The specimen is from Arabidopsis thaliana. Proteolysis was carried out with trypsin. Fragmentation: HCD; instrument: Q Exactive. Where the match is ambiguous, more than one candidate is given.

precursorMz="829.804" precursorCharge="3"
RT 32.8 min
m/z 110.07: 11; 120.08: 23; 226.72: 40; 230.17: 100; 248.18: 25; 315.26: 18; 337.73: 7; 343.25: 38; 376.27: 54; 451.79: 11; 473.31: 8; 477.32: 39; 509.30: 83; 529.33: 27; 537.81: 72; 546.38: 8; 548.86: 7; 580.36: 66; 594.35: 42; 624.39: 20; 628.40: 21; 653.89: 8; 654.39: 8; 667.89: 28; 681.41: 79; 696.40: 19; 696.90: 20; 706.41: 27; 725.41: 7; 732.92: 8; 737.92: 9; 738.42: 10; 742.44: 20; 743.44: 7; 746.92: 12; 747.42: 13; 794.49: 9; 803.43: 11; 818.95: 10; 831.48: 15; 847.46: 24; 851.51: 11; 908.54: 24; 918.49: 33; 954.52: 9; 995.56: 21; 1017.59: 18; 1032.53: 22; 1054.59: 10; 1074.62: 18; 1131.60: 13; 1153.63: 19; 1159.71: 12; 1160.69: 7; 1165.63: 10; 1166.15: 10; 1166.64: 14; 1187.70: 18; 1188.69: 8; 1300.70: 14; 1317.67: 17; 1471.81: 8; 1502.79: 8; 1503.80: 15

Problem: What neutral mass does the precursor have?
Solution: Using (m/z − 1.00728) × 3, the mass is 2486.390 Da.

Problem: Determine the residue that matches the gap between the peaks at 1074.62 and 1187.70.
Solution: The gap is 113.08, which matches leucine or isoleucine (L/I), residue mass 113.08.

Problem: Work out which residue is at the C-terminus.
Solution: Lysine, i.e. K.

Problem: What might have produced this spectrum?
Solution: [TMT6plex]-SK[TMT6plex]VEDGIFGTSGGIGFTK[TMT6plex]
Est. probability: 99%
Other possibilities: none in contention

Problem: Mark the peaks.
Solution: 230.17 whole tag | 509.30 b5++ | 681.41 y4 | 537.81 b6++ | 376.27 y1 | 594.35 b7++ | 477.32 y2 | 667.89 b8++ | 847.46 b13++ | 908.54 y7 | 120.08 imm F | 995.56 y8 | 624.39 y3 | 696.90 b9++ isotope | 696.40 b9++ | 1153.63 y10 | 1017.59 b5 | 1187.70 b7 | 1074.62 b6 | 1300.70 y11 | 747.42 b10++ isotope | 1159.71 a7 | 746.92 b10++ | 451.79 b4++ | 851.51 y6 | 818.95 b12++ | 738.42 b10-NH3++ | 737.92 b10-H2O++ | 794.49 y5 | 1188.69 b7 isotope | 337.73 b2++ | 1160.69 a7 isotope